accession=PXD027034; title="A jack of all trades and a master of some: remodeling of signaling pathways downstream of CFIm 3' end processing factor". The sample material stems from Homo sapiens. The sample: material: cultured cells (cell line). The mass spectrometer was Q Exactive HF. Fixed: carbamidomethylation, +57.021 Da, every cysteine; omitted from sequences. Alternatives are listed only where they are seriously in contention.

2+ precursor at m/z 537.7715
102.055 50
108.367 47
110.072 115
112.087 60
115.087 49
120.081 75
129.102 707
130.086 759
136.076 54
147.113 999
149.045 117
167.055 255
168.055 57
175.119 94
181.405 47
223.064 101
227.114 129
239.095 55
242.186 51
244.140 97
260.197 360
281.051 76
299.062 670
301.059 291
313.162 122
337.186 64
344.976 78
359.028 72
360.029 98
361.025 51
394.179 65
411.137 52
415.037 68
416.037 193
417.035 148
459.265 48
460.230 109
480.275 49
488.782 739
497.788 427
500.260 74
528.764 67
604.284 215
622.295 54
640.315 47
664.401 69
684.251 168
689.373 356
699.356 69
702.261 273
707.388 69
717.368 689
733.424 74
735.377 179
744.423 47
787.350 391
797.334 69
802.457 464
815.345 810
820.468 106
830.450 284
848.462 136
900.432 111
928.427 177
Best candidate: SRS(ph)FSGLIK
Confidence: 0.98
Modifications: phosphorylation on S3; Formula: C44H76N13O16P; Calculated monoisotopic mass: 1073.5271 Da; Backbone bonds with an ion: 5 of 8; Species: Homo sapiens; Precursor neutral mass: 1073.528 Da; Order not shown by the fragments: S1-R2, F4-G6
Peak annotations:
  147.113 y_1
  260.197 y_2
  664.401 y_6
  244.140 b_2
  411.137 b_3
  702.261 b_6
  815.345 b_7
  928.427 b_8
  129.102 y_1-H2O
  130.086 y_1-NH3
  242.186 y_2-H2O
  733.424 y_7-H3PO4
  227.114 b_2-NH3
  313.162 b_3-H3PO4
  460.230 b_4-H3PO4
  604.284 b_6-H3PO4
  684.251 b_6-H2O
  717.368 b_7-H3PO4
  797.334 b_7-H2O
  830.450 b_8-H3PO4
  787.350 a_7
  900.432 a_8
  488.782 parent-H3PO4²⁺
  528.764 parent-H2O²⁺
  112.087 imm. R-NH3
  120.081 imm. F